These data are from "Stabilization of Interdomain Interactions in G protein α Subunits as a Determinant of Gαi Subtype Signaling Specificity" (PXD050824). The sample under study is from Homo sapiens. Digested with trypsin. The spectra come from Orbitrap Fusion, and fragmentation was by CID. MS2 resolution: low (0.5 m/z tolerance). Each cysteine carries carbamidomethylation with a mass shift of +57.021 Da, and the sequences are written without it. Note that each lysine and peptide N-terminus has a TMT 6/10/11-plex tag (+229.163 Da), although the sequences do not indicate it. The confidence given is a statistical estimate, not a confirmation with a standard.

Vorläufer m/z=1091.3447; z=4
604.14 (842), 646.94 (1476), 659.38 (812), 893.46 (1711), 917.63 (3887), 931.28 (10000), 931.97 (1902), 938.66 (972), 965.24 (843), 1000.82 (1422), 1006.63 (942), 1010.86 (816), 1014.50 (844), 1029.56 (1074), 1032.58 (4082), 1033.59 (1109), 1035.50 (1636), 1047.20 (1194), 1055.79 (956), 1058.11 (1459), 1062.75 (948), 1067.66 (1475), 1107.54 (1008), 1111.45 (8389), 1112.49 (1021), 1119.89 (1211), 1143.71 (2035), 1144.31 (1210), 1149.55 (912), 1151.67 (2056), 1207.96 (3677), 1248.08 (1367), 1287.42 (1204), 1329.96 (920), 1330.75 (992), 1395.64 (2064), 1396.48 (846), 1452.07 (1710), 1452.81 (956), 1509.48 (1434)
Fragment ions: y3 +VEK at 604.14; y6 +PSE at 917.63; y7 +D at 1032.58; y15^2+ at 965.24; y22^3+ at 893.46; b20^2+ at 1149.55; b24^2+ at 1395.64; b25^2+ +L at 1452.07; y7-H2O at 1014.50; y7 13C at 1033.59
Peptide call: SLGNVIDPLDVIYGISLQGLHNQLLNSNLDPSEVEK
Confidence in the match: tentative
Observed mass: 4361.350 Da